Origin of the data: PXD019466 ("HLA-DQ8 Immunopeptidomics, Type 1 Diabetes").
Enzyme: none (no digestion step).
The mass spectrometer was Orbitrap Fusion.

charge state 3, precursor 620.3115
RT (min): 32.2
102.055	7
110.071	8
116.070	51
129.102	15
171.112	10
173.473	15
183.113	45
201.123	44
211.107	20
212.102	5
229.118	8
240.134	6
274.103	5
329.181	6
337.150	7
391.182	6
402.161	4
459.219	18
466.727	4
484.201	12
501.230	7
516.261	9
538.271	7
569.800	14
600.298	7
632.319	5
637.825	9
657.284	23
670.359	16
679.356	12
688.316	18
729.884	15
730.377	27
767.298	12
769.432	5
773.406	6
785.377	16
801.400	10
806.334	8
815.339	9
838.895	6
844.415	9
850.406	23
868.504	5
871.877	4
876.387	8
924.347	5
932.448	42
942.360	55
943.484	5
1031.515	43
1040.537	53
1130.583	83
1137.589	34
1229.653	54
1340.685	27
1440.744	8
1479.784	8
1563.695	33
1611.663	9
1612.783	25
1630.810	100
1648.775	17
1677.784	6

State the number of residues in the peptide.
It has 16 residues.

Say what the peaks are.
391.18 = y3, 657.28 = y5, 785.38 = y6, 932.45 = y7, 466.73 = y7²⁺, 1031.52 = y8, 516.26 = y8²⁺, 1130.58 = y9, 1229.65 = y10, 679.36 = y11²⁺, 729.88 = y12²⁺, 1630.81 = y14, 229.12 = b2, 670.36 = b12²⁺, 1340.69 = y11-NH3, 1440.74 = y12-H2O, 1612.78 = y14-H2O, 211.11 = b2-H2O, 484.20 = b5-H2O, 102.06 = a1, 201.12 = a2, 274.10 = internal GDT, 329.18 = internal TQV, 402.16 = internal GDTQ, 110.07 = immonium H

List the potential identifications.
EVGDTQVVVFKHEKED [99%]

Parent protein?
T-complex protein 1 subunit theta (CCT8, P50990), residues 354 to 369.

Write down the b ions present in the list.
b2 and b12.

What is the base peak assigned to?
The signal at m/z 1630.810 is annotated y14: the last 14 residues (GDTQVVVFKHEKED), charge 1+.

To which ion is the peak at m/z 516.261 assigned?
m/z 516.261 = y8²⁺; the last 8 residues (VFKHEKED), charge 2+.